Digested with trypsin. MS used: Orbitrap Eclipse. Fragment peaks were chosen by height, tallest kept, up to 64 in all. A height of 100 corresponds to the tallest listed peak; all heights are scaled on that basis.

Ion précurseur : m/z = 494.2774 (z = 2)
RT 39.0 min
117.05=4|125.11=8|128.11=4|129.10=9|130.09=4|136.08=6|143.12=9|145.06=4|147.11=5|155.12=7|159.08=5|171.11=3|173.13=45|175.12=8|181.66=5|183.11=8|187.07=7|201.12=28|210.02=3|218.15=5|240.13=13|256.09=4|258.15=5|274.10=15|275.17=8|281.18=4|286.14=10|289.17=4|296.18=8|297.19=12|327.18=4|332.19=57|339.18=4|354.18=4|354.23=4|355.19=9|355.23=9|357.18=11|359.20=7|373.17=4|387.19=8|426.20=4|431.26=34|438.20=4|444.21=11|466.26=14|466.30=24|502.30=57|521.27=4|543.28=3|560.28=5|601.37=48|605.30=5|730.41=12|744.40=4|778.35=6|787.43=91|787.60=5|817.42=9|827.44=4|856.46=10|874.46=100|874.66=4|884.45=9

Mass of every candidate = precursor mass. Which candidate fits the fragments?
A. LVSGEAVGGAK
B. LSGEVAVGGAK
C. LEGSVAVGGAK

Option B, LSGEVAVGGAK. The number of matched b and y ions is 7 for A, 13 for B and 9 for C.

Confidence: 99%
Peak annotations: 147.11: y1, 218.15: y2, 275.17: y3, 332.19: y4, 431.26: y5, 502.30: y6, 601.37: y7, 730.41: y8, 787.43: y9, 874.46: y10, 201.12: b2, 258.15: b3, 387.19: b4, 129.10: y1-H2O, 130.09: y1-NH3, 856.46: y10-H2O, 183.11: b2-H2O, 240.13: b3-H2O, 173.13: a2, 359.20: a4, 143.12: int(VA-CO), 145.06: int(SG), 159.08: int(GE-CO), 171.11: int(VA), 187.07: int(GE), 256.09: int(SGE-H2O), 274.10: int(SGE), 286.14: int(GEV), 357.18: int(GEVA), 373.17: int(SGEV)